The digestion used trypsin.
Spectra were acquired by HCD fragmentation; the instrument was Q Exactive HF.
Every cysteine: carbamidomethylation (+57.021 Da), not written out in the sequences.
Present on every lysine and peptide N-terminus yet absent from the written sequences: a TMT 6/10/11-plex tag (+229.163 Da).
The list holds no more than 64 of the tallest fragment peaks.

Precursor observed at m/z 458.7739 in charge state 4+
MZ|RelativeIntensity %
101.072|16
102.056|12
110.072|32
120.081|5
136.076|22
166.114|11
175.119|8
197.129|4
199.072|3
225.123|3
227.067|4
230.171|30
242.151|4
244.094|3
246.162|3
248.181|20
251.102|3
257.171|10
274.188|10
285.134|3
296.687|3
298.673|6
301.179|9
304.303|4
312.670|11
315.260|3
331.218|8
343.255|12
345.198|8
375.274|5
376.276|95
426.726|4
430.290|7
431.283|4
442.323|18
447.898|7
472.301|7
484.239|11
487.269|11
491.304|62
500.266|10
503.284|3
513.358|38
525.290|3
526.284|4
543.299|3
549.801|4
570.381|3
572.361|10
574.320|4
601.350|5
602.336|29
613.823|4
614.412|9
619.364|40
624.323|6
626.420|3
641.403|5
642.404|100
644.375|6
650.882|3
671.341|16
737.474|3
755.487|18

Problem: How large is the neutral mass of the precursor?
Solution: The calculation (m/z − 1.00728) × 4 returns 1831.066 Da.

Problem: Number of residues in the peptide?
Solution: Its length is 12 residues.

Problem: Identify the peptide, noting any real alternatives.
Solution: TQILAASYELHK
Estimated probability: 99%

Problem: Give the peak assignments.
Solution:
ion	m/z
imm(Q)	101.07
imm(E)	102.06
imm(H)	110.07
imm(Y)	136.08
intact tag	230.17
y2++	257.17
b1	331.22
y1	376.28
a2	431.28
y6++	503.28
b3	572.36
y8++	574.32
y3	626.42

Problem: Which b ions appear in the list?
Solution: b1 and b3.

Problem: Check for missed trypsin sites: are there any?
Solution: No, none.

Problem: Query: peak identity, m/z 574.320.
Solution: m/z 574.320 is y8++: the last 8 residues (AASYELHK), charge 2+.